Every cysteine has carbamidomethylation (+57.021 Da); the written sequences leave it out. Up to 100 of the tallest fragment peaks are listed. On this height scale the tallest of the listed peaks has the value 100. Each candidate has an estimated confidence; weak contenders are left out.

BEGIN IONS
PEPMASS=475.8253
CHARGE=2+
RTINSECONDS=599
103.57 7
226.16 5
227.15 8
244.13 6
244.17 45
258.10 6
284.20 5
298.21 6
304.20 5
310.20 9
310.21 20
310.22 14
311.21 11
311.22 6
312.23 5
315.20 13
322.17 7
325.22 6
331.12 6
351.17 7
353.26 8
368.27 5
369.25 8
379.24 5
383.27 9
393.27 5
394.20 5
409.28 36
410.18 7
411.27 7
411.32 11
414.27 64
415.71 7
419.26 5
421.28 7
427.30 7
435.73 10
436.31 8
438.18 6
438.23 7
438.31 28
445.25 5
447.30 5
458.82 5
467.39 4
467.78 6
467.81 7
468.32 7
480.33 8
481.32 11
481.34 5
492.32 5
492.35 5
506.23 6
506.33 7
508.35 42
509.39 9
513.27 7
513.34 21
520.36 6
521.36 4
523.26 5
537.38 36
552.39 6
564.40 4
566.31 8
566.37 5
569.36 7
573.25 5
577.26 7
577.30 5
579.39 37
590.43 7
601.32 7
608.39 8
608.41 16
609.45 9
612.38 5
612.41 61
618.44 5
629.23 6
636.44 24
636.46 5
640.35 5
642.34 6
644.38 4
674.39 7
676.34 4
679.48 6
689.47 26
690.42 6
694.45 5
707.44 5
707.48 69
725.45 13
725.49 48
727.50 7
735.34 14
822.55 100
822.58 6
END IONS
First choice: KPLVVVAPK (near certain)
PTMs: none
Monoisotopic mass: 949.6324 Da
Precursor mass error: +3.8 ppm
Share of listed intensity explained: 54%
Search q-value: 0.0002
Order not fixed by the main ion series: P8-K9
Peaks accounted for: y(8) = 822.55, b(7) = 707.48, y(4) = 414.27, y(6) = 612.41, y(7) = 725.49, y(2) = 244.17, internal PLVVVA = 579.39, internal PLVV = 409.28, b(5) = 537.38, b(4) = 438.31, b(7)-18 = 689.47, b(6) = 636.44, y(5) = 513.34, b(6)-17^2 = 310.21, y(3) = 315.20, internal VVVA = 369.25, b(4)-17 = 421.28, internal VVV = 298.21, a(7) = 679.48, internal LVV = 312.23, b(6)-18 = 618.44, b(2) = 226.16

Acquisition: The digesting enzyme was trypsin. The mass spectrometer was timsTOF Pro.